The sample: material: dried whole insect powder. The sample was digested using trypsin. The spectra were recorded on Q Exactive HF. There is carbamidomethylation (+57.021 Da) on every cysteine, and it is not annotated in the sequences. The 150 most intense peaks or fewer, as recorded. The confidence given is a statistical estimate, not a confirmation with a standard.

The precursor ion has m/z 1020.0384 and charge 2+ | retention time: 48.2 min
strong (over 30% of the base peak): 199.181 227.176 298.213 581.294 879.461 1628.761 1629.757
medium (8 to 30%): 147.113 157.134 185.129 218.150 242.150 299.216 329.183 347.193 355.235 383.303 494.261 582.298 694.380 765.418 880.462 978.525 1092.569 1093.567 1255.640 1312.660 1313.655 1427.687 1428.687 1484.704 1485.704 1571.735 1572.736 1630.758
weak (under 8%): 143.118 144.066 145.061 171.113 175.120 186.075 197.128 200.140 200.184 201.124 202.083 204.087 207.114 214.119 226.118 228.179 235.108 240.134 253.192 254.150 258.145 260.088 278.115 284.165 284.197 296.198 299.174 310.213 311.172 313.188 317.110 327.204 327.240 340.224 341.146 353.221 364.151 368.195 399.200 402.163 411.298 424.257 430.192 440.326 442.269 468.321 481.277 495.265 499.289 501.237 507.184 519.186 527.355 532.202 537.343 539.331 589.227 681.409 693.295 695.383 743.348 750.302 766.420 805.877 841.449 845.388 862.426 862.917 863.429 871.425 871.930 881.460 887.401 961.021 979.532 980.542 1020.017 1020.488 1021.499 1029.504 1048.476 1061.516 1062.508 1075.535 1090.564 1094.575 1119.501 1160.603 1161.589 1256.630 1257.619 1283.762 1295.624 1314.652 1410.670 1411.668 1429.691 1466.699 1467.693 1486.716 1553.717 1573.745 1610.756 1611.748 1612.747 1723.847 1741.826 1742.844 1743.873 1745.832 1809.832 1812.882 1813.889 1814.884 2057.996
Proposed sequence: LLALGSGN[+0.9840]GYNVNALSFEAK (very strong)
Mods: deamidation on N8; Elemental formula: C91H143N23O30; Precursor error: +12.3 ppm; Intensity explained: 83%; Source protein: Vitellogenin B (A0A4Y5R7W2); Measured neutral mass: 2038.062 Da; Order taken from the database: none
Marked peaks:
143.118: int. LG-CO
145.061: int. GS
147.113: y1
157.134: int. LA-CO
171.113: int. LG
185.129: int. LA
199.181: a2
200.140: y2-H2O
200.184: a2 M+1
201.124: y2-NH3
202.083: int. GSG
207.114: int. SF-CO
214.119: int. NV
218.150: y2
227.176: b2
228.179: b2 M+1
235.108: int. SF
240.134: int. LGS-H2O
242.150: int. ALG
258.145: int. LGS
260.088: int. SGN[+0.9840]
278.115: int. YN
298.213: b3
299.174: int. NAL
299.216: b3 M+1
317.110: int. GSGN[+0.9840]
329.183: y3-H2O
347.193: y3
355.235: int. LALG
364.151: int. SFE
383.303: a4
399.200: int. NVNA
411.298: b4
440.326: a5
468.321: b5
494.261: y4
495.265: y4 M+1
537.343: b6-H2O
581.294: y5
582.298: y5 M+1
694.380: y6
695.383: y6 M+1
765.418: y7
766.420: y7 M+1
805.877: y16-H2O²⁺
862.426: y8-NH3
862.917: y17-NH3²⁺
871.425: y17²⁺
871.930: y17²⁺ M+1
879.461: y8
880.462: y8 M+1
881.460: y8 M+2
978.525: y9
979.532: y9 M+1
980.542: y9 M+2
1075.535: y10-NH3
1092.569: y10
1093.567: y10 M+1
1094.575: y10 M+2
1160.603: b12
1255.640: y11
1295.624: y12-NH3
1312.660: y12
1313.655: y12 M+1
1314.652: y12 M+2
1410.670: y13-NH3
1411.668: y13-NH3 M+1
1427.687: y13
1428.687: y13 M+1
1429.691: y13 M+2
1466.699: y14-H2O
1467.693: y14-NH3
1484.704: y14
1485.704: y14 M+1
1486.716: y14 M+2
1553.717: y15-H2O
1571.735: y15
1572.736: y15 M+1
1573.745: y15 M+2
1610.756: y16-H2O
1611.748: y16-NH3
1612.747: y16-NH3 M+1
1628.761: y16
1629.757: y16 M+1
1630.758: y16 M+2
1723.847: y17-H2O
1741.826: y17
1742.844: y17 M+1
1812.882: y18
1813.889: y18 M+1
1814.884: y18 M+2